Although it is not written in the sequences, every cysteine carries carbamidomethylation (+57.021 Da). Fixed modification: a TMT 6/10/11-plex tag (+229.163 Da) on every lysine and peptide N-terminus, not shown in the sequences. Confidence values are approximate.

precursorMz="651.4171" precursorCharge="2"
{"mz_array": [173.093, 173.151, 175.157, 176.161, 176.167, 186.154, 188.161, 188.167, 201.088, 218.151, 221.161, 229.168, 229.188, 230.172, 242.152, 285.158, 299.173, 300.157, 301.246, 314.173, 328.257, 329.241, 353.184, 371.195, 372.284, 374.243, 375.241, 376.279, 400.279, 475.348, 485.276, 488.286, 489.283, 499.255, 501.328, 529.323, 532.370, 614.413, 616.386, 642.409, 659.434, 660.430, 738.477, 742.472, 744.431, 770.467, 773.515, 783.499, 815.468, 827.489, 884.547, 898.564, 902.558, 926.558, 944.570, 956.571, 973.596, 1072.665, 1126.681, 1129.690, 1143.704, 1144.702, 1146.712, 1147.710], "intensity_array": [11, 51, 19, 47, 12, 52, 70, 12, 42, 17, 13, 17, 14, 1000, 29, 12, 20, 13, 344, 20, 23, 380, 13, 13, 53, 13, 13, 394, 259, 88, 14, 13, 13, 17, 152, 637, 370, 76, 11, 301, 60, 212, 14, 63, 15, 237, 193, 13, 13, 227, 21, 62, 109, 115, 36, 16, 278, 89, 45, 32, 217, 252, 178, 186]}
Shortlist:
#1 VAELQGVK - 0.99
Modifications: only the fixed ones
Chemical formula: C53[13C]8H106N12[15N]2O16
Theoretical neutral mass: 1300.8120 Da
Precursor error: +5.8 ppm
Intensity explained: 78%
Cleavages seen: 7 of 7
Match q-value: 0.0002
From protein: PilT protein domain protein (Dhaf_0393, B8G1T7)
Protein positions: 282-289
Order not shown by the fragments: none
Fragment annotation:
173.093 → internal AE-CO
201.088 → internal AE
230.172 → whole tag
242.152 → internal LQ
285.158 → internal QGV
299.173 → internal LQG
301.246 → a1
314.173 → internal AEL
329.241 → b1
353.184 → internal ELQ-H2O
371.195 → internal ELQ
372.284 → a2
376.279 → y1
400.279 → b2
475.348 → y2
501.328 → a3
529.323 → b3
532.370 → y3
614.413 → a4
642.409 → b4
660.430 → y4
742.472 → a5
770.467 → b5
773.515 → y5
827.489 → b6
884.547 → y6-H2O
898.564 → a7
902.558 → y6
926.558 → b7
956.571 → y7-NH3
973.596 → y7

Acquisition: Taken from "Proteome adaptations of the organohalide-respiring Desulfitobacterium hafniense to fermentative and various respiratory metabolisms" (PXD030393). Sample from Desulfitobacterium hafniense DCB-2. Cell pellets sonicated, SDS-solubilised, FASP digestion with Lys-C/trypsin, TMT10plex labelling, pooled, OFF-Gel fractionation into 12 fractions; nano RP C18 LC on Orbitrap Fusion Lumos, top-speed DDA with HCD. Sample conditions: strain: DCB-2; material: cells; extract: OFF-Gel peptide fraction; fraction: 07. The sample was digested using trypsin. These are HCD spectra acquired on Orbitrap Fusion Lumos.